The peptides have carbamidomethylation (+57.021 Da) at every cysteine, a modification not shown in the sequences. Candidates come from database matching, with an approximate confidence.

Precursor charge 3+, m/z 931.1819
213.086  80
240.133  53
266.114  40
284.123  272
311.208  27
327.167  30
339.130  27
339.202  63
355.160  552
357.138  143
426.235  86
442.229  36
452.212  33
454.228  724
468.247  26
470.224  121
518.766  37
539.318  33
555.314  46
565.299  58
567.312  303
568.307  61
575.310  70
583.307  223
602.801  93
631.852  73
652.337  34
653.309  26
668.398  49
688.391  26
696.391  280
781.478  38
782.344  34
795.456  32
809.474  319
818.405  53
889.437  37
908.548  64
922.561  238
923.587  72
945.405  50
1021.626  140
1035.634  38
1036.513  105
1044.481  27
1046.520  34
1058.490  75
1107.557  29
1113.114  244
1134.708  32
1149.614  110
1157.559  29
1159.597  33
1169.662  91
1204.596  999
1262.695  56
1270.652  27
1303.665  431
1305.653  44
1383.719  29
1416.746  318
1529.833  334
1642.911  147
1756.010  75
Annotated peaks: -
Peptide call: unassigned
Neutral mass: 2790.524 Da

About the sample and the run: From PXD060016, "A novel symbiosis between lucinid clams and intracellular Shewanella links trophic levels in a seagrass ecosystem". Recorded for this sample: organism: Loripes orbiculatus with symbionts (Candidatus Thiodiazotropha taylori, Shewanella sp.); material: gill tissue; setting: intertidal seagrass sediment. The enzyme used for digestion was trypsin. Instrument: Q Exactive HF (fragmentation by HCD).